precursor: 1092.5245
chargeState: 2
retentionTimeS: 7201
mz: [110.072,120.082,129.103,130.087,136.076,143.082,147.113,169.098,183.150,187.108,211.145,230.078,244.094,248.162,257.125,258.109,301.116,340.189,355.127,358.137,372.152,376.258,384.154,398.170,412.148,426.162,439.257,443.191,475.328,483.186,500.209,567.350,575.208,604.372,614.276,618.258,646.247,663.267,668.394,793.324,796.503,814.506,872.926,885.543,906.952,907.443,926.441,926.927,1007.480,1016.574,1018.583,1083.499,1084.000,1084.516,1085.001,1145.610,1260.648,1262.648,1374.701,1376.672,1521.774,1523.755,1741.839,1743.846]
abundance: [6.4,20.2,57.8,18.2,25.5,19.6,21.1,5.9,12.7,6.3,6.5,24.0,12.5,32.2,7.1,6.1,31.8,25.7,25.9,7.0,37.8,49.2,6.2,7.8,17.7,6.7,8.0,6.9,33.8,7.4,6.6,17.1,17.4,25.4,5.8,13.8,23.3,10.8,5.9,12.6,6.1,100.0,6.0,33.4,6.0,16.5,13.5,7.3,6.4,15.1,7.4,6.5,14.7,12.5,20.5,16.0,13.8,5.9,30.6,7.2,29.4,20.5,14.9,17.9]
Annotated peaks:
814.506	y(7)+
129.103	y(1)-H2O+
376.258	y(3)+
372.152	b(4)+
475.328	y(4)+
885.543	y(8)+
248.162	y(2)+
301.116	int. AND
1374.701	y(12)+
1521.774	y(13)+
355.127	b(4)-NH3+
340.189	int. PIE
136.076	imm Y
604.372	y(5)+
230.078	int. ND
646.247	b(7)-NH3+
147.113	y(1)+
120.082	imm F
143.082	b(2)+
130.087	y(1)-NH3+
567.350	int. PIEVK
1145.610	y(10)+
1016.574	y(9)+
1741.839	y(15)+
1084.000	prec-NH3++
1260.648	y(11)+
183.150	int. PI-CO
793.324	b(8)-NH3+
244.094	int. DAG
663.267	b(7)+
439.257	int. PIEV
483.186	b(6)-NH3+
257.125	b(3)+
358.137	int. NDAG
443.191	b(5)+
426.162	b(5)-NH3+
500.209	b(6)+
1083.499	prec-H2O++
211.145	int. PI
796.503	y(7)-H2O+
906.952	y(16)++
169.098	int. AP
Peptide candidates:
  AANDAGYFNDEMAPIEVKTK [almost certain]
PTMs: none | Precursor error: +6.4 ppm | Explained intensity: 79% | Protein's organism: Homo sapiens | Residues whose order the peaks leave open: P14-I15

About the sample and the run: The sample was prepared from Homo sapiens. Sample details: method: Q Exactive, LC-MS/MS. Protease: trypsin. Fragmented by HCD.